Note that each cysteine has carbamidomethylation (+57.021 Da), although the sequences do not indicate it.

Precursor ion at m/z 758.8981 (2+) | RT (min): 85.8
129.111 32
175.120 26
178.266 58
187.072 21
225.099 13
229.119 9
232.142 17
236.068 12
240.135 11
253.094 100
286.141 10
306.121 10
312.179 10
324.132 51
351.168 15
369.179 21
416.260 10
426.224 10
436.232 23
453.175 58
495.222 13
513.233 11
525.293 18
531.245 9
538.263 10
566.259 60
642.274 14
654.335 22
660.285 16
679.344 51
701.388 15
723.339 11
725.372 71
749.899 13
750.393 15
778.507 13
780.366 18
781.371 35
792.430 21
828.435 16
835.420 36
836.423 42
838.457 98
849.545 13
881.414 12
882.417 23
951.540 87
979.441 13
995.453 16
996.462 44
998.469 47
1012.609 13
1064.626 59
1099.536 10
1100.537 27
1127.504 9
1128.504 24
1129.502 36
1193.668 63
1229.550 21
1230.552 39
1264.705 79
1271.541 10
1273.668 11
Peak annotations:
175.120,y1
312.179,y2
426.224,y3
525.293,y4
654.335,y5
725.372,y6
838.457,y7
951.540,y8
1064.626,y9
1193.668,y10
1264.705,y11
701.388,y12^2
253.094,b2
324.132,b3
453.175,b4
566.259,b5
679.344,b6
792.430,b7
306.121,b3-H2O
225.099,a2
538.263,a5
749.899,prec-H2O^2
750.393,prec-NH3^2
229.119,int EV
Candidate: DHAELLLAEVNHR (confidence 0.99)
Elemental formula: C65H105N21O21
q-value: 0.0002

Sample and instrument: Taxon: Rhizobium etli CFN 42. The enzyme used for digestion was trypsin. MS instrument: LTQ | fragmentation: HCD.